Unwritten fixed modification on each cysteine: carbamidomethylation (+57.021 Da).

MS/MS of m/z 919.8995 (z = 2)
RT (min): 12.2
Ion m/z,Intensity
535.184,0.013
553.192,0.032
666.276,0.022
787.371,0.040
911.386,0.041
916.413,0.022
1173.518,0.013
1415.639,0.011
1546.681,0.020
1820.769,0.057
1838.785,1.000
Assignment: EYMEIEQEPYNEHK, probability 90%
Modified residues: none
Theoretical neutral mass: 1837.7829 Da
Matched intensity: 95%
Cleavages seen: 6 of 13
Protein match: ATP-dependent bile acid permease (YBT1, P32386)
Ions assigned: {"535.184": "b4-H2O", "553.192": "b4", "666.276": "b5", "787.371": "y6", "911.386": "prec-NH3^2", "916.413": "y7", "1173.518": "y9", "1415.639": "y11", "1546.681": "y12", "1838.785": "prec"}

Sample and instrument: Species of origin: Saccharomyces cerevisiae. The sample: strain: BY4741; material: isolated vacuoles; genotype: vps35 deletion; time: stationary phase. The protease here was trypsin. Recorded on timsTOF Pro.